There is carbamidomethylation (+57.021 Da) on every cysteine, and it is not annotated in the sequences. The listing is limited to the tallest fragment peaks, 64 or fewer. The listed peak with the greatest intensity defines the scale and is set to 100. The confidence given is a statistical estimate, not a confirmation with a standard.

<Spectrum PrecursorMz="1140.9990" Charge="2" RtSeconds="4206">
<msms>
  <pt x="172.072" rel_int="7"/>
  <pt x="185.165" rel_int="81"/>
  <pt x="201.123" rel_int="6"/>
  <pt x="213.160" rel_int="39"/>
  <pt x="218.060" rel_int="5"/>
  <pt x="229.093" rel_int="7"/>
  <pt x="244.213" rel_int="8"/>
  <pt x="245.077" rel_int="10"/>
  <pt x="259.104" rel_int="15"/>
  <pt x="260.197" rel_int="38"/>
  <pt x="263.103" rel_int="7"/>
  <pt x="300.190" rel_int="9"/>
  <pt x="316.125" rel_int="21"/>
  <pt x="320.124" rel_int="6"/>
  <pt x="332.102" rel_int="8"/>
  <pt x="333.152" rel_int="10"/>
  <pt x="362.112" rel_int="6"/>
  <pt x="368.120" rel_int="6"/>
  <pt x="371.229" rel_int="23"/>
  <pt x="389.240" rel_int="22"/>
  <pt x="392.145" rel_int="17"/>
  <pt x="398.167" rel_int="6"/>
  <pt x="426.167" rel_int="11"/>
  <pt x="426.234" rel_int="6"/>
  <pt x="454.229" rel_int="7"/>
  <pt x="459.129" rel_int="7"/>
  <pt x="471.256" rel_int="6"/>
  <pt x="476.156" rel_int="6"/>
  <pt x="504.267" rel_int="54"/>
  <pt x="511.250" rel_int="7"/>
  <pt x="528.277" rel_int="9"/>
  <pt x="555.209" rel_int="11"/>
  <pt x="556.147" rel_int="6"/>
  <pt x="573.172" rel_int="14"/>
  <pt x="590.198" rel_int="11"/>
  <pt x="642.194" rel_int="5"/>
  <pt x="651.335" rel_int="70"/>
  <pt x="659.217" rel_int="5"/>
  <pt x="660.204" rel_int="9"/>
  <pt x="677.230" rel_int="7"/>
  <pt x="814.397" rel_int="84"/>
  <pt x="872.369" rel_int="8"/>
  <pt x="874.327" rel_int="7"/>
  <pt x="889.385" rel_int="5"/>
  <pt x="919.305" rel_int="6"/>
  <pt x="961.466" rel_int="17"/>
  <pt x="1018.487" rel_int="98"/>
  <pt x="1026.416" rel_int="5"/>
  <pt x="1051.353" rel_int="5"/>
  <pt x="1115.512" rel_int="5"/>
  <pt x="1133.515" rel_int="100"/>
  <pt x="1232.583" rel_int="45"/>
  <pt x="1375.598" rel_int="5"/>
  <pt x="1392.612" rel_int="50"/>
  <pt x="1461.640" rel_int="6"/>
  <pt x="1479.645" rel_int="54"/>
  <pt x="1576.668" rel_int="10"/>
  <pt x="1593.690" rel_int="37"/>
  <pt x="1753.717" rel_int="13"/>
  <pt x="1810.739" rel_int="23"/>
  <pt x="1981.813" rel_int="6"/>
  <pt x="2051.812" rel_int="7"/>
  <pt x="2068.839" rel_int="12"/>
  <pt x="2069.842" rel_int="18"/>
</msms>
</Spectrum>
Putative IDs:
- VISGNGCNSCVDGFYFDEIK | almost certain
Modified residues: only the fixed ones; Bond coverage: 16 of 19; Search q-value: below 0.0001; Protein's organism: Entamoeba histolytica; Measured neutral mass: 2279.983 Da; Residues whose order the peaks leave open: V1-I2, G4-N5, I19-K20
Fragment ions: {"172.072": "GN internal", "185.165": "a2", "201.123": "IS internal", "213.160": "b2", "218.060": "GC internal", "229.093": "GNG internal", "245.077": "DE internal", "259.104": "SGN internal", "260.197": "y2", "263.103": "FD internal", "300.190": "b3", "316.125": "SGNG internal", "320.124": "DGF internal", "332.102": "NGC internal", "362.112": "CNS internal", "371.229": "y3-H2O", "389.240": "y3", "392.145": "FDE internal", "426.167": "YFD internal", "454.229": "b5-NH3", "471.256": "b5", "504.267": "y4", "511.250": "b6-NH3", "528.277": "b6", "555.209": "YFDE internal", "651.335": "y5", "814.397": "y6", "889.385": "b9", "961.466": "y7", "1018.487": "y8", "1026.416": "y18-NH3²⁺", "1115.512": "y9-H2O", "1133.515": "y9", "1232.583": "y10", "1375.598": "y11-NH3", "1392.612": "y11", "1461.640": "y12-H2O", "1479.645": "y12", "1576.668": "y13-NH3", "1593.690": "y13", "1753.717": "y14", "1810.739": "y15", "1981.813": "y17", "2051.812": "y18-NH3", "2068.839": "y18", "2069.842": "y18 iso1"}

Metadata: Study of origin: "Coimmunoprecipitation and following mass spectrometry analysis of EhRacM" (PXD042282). Organism: Entamoeba histolytica HM-1:IMSS. Protease: trypsin. Mass spectrometer: Orbitrap Fusion Lumos.